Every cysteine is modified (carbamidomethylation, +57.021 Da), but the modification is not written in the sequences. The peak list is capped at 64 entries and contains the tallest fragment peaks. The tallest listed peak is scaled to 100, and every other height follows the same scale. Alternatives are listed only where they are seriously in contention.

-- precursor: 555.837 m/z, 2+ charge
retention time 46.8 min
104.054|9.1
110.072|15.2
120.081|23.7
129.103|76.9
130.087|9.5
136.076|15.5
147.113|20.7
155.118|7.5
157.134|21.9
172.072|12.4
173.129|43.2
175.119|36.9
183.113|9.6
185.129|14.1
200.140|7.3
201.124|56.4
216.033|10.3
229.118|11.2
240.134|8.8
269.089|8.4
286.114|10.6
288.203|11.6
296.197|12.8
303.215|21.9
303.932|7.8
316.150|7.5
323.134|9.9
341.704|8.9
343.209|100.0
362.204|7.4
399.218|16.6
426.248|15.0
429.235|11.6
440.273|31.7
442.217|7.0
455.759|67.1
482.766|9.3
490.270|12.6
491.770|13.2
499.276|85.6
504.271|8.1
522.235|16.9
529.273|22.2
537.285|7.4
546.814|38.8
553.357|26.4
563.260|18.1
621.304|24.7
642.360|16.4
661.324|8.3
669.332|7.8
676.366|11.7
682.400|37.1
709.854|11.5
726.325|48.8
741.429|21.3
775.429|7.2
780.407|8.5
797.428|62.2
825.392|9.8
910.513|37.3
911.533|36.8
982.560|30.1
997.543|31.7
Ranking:
1) KAGLVIPQER - 90%
Mods: none
Calculated mass: 1109.6557 Da
Backbone bonds with an ion: 5 of 9
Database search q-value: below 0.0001
Order not fixed by the main ion series: K1-A2, G3-L4, P7-E9
Annotation: y1 = 175.12; b2-17 = 183.11; b2 = 200.14; b3-17 = 240.13; y4 = 529.27; y5 = 642.36; y6 = 741.43; y8 = 911.53
Likely also present: LSLDELHRK/2 at m/z 555.82, with y1 = 147.11; b2 = 201.12; y2 = 303.22; b4 = 429.24; y3 = 440.27; y4 = 553.36; y5 = 682.40; y6 = 797.43; y7 = 910.51; y8 = 997.54

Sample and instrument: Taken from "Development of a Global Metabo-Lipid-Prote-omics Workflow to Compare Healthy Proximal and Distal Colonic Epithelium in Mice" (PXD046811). Biological source: Mus musculus. Conditions of this sample: genotype: wild type; health: healthy. Proteins were subjected to digestion with trypsin. Acquisition details: instrument Q Exactive HF-X, fragmentation HCD.